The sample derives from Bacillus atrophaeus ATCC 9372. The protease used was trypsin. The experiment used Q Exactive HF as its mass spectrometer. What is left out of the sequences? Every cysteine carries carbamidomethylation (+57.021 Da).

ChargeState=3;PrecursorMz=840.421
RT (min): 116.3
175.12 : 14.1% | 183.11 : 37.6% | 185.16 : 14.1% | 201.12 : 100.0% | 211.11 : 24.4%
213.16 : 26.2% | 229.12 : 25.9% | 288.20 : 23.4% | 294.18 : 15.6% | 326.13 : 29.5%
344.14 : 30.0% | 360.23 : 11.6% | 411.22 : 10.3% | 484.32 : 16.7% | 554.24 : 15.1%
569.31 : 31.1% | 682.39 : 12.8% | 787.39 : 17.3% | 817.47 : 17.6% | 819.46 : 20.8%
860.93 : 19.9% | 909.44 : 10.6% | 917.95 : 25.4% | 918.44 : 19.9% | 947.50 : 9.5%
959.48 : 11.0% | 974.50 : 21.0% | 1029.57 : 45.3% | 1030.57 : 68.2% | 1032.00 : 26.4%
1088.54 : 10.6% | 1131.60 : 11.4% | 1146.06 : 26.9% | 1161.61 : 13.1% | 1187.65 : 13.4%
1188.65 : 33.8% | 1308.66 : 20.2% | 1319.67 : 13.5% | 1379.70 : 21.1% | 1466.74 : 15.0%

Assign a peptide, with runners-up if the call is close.
1) EVDLDLNFGHAFDVQHIFQFK [fairly confident]

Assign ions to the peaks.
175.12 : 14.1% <unassigned> | 183.11 : 37.6% <unassigned> | 185.16 : 14.1% <unassigned> | 201.12 : 100.0% <a2> | 211.11 : 24.4% <b2-H2O>
213.16 : 26.2% <unassigned> | 229.12 : 25.9% <b2> | 288.20 : 23.4% <unassigned> | 294.18 : 15.6% <y2> | 326.13 : 29.5% <b3-H2O>
344.14 : 30.0% <b3> | 360.23 : 11.6% <unassigned> | 411.22 : 10.3% <unassigned> | 484.32 : 16.7% <unassigned> | 554.24 : 15.1% <b5-H2O>
569.31 : 31.1% <y4> | 682.39 : 12.8% <y5> | 787.39 : 17.3% <y13++> | 817.47 : 17.6% <unassigned> | 819.46 : 20.8% <y6>
860.93 : 19.9% <y14++> | 909.44 : 10.6% <y15-NH3++> | 917.95 : 25.4% <y15++> | 918.44 : 19.9% <unassigned> | 947.50 : 9.5% <y7>
959.48 : 11.0% <unassigned> | 974.50 : 21.0% <y16++> | 1029.57 : 45.3% <y8-NH3> | 1030.57 : 68.2% <unassigned> | 1032.00 : 26.4% <y17++>
1088.54 : 10.6% <y18++> | 1131.60 : 11.4% <unassigned> | 1146.06 : 26.9% <y19++> | 1161.61 : 13.1% <y9> | 1187.65 : 13.4% <unassigned>
1188.65 : 33.8% <unassigned> | 1308.66 : 20.2% <y10> | 1319.67 : 13.5% <unassigned> | 1379.70 : 21.1% <y11> | 1466.74 : 15.0% <unassigned>

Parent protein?
DUF4097 domain-containing protein (BATR1942_15440, A0ABM5M1I2), residues 82 to 102.

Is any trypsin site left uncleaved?
No, none.

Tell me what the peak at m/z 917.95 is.
The peak at m/z 917.95 is y15++: the last 15 residues (NFGHAFDVQHIFQFK), charge 2+.

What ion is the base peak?
The signal at m/z 201.12 corresponds to a2, namely the first 2 residues (EV), charge 1+, minus CO.